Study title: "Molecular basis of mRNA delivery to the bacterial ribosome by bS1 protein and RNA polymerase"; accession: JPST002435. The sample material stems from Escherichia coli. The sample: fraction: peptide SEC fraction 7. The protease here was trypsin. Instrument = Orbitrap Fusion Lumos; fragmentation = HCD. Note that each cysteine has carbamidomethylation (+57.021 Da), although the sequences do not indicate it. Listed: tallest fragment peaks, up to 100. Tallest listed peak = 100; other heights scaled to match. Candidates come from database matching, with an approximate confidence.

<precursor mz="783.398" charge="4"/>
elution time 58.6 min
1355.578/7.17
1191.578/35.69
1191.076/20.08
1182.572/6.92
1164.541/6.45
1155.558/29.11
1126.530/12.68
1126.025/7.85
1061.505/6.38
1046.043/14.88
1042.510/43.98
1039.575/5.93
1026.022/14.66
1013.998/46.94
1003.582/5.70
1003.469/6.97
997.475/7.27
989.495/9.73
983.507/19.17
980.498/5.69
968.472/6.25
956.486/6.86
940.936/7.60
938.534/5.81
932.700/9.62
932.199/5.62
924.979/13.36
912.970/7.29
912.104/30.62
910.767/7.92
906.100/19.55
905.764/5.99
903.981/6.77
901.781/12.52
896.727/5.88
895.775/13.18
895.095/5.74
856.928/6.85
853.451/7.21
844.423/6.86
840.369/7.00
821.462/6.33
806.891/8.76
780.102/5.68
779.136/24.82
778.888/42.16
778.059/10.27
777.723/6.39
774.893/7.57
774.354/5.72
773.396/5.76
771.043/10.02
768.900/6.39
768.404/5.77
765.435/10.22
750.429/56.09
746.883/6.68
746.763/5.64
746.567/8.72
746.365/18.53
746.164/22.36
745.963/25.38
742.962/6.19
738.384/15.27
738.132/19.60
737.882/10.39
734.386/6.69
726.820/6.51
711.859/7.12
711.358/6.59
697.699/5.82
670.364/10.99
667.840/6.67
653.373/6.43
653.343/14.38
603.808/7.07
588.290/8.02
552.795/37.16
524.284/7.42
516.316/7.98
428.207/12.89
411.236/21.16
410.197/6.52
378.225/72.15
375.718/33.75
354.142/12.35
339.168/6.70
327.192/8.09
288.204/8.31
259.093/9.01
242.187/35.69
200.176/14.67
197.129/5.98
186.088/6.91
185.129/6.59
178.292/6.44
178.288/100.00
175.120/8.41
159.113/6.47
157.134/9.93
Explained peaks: {"750.429": "y6", "1013.998": "b18++", "1042.510": "b19++", "778.888": "precursor-H2O++++", "552.795": "y10++", "1191.578": "b22++ isotope", "375.718": "y6++", "779.136": "precursor-NH3++++", "411.236": "y7++", "1191.076": "b22++", "806.891": "b14++", "175.120": "y1", "288.204": "y2", "327.192": "y5++", "516.316": "y4", "910.767": "b25+++", "524.284": "y9++", "912.970": "b16++", "711.859": "b12-H2O++", "1182.572": "b22-NH3++", "956.486": "b17++", "339.168": "b3", "653.373": "y5", "821.462": "y7", "197.129": "a2"}
Peptide call: (pyro)-QLNVFEGERVERGDVISDGPEAPHDILR
Posterior probability: 99%
Calculated monoisotopic mass: 3129.5479 Da
Explained intensity: 34%
Protein: DNA-directed RNA polymerase subunit beta' (rpoC, P0A8T8)
Residues: 1195-1222